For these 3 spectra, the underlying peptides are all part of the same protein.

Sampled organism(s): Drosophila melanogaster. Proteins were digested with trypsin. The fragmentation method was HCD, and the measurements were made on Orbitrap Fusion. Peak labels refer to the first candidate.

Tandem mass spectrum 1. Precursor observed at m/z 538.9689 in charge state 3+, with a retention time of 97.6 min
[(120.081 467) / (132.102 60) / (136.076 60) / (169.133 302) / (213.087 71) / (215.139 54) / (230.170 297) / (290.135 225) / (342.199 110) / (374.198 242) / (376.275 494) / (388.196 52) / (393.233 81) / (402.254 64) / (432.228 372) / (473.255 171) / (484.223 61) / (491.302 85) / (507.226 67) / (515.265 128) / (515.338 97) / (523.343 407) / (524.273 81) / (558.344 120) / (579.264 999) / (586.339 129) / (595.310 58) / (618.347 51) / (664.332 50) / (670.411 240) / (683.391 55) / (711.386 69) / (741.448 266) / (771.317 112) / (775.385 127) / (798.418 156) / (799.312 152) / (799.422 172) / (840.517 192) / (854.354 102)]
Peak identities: 376.275 (y1 +K(tmt)), 523.343 (y2 +F), 670.411 (y3 +F), 741.448 (y4 +A), 840.517 (y5 +V), 432.228 (b2 +(tmt)-SD), 579.264 (b3 +M(ox)), 775.385 (b5 +PV), 515.265 (b3-CH4SO), 711.386 (b5-CH4SO), 120.081 (immonium F), 230.170 (cleaved tag)
Interpretation: (tmt)-SDM(ox)PVVAFFK(tmt) [very strong]

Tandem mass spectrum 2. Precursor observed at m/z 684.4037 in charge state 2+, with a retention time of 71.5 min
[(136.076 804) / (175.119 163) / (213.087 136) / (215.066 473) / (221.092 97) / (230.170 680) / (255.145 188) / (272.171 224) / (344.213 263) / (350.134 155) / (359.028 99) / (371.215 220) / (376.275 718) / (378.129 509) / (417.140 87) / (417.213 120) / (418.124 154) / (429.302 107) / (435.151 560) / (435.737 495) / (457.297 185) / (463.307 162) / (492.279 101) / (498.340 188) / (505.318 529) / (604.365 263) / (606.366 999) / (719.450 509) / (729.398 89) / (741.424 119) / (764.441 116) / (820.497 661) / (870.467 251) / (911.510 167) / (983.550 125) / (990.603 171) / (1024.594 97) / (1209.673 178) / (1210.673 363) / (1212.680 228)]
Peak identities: 175.119 (y1 +R), 272.171 (y2 +P), 498.340 (y4 +II), 764.441 (y6 +HE), 911.510 (y7 +F), 1024.594 (y8 +I), 344.213 (b1 +(tmt)-N), 457.297 (b2 +I), 604.365 (b3 +F), 741.424 (b4 +H), 371.215 (b4 2+), 870.467 (b5 +E), 435.737 (b5 2+), 983.550 (b6 +I), 492.279 (b6 2+), 255.145 (y2-NH3), 429.302 (a2), 230.170 (cleaved tag)
Interpretation: (tmt)-NIFHEIIPR [very strong]

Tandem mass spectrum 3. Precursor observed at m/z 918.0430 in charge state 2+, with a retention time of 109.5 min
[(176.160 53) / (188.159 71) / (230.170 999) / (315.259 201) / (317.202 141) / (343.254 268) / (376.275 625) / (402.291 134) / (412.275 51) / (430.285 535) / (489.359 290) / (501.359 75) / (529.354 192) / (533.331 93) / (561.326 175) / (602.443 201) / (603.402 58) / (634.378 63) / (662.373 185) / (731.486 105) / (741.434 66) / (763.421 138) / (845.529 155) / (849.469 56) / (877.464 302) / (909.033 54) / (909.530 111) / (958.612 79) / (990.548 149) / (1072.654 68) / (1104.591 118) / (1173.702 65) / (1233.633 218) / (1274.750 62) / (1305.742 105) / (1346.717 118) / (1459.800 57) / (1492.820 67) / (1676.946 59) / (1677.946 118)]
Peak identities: 376.275 (y1 +K(tmt)), 489.359 (y2 +I), 602.443 (y3 +L), 731.486 (y4 +E), 845.529 (y5 +N), 958.612 (y6 +L), 1072.654 (y7 +N), 1173.702 (y8 +T), 1274.750 (y9 +T), 1492.820 (y11 +SM), 343.254 (b1 +(tmt)-L), 430.285 (b2 +S), 561.326 (b3 +M), 662.373 (b4 +T), 763.421 (b5 +T), 877.464 (b6 +N), 990.548 (b7 +L), 1104.591 (b8 +N), 1233.633 (b9 +E), 1346.717 (b10 +L), 1459.800 (b11 +I), 412.275 (b2-H2O), 315.259 (a1), 402.291 (a2), 533.331 (a3), 634.378 (a4), 849.469 (a6), 909.033 (parent-H2O 2+), 909.530 (parent-NH3 2+), 230.170 (cleaved tag)
Interpretation: (tmt)-LSMTTNLNELIK(tmt) [very strong]

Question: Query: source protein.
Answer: Crossveinless d (cv-d, Q9VF24).

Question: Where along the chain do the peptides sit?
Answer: NIFHEIIPR (372-380), SDMPVVAFFK (658-667), LSMTTNLNELIK (941-952).

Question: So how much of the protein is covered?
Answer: 2% of the protein: 31 of 1470 residues.